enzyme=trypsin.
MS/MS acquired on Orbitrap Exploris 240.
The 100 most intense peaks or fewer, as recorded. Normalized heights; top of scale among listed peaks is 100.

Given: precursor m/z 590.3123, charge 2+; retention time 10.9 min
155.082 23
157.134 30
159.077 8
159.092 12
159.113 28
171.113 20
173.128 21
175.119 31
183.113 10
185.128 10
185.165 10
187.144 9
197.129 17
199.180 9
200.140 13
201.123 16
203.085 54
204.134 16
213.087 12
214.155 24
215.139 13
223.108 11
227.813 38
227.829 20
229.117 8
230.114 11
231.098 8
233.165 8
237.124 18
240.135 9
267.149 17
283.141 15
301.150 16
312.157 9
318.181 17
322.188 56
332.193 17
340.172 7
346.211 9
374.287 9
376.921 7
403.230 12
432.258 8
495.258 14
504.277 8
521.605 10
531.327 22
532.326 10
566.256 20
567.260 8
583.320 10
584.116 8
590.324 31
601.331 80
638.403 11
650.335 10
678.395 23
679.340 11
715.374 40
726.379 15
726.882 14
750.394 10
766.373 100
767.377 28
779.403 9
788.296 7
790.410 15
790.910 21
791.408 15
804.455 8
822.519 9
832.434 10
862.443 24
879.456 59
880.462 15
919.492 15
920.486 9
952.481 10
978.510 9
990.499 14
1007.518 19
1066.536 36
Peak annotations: y2 +GK 204.134 | y3 +Q 332.193 | y4 +A 403.230 | y5 +T 504.277 | y6 +P 601.331 | y7 +N 715.374 | y8 +F 862.443 | y10 +GF 1066.536 | b2 +IG 171.113 | b3 +F 318.181 | y6-H2O 583.320
Candidates:
  IGFFNPTAQGK (99%)
Molecular formula: C55H82N14O15
Theoretical neutral mass: 1178.6084 Da
Share of listed intensity explained: 19%
Bond coverage: 9 of 10
Order not fixed by the main ion series: G10-K11
Likely also present: ATQISIEDFR, 2+, precursor 590.30. Ions: y1 175.119 | b3 301.150 | y2 322.188 | y4 566.256 | y5 679.340 | y6 766.373 | y7 879.456 | y8 1007.518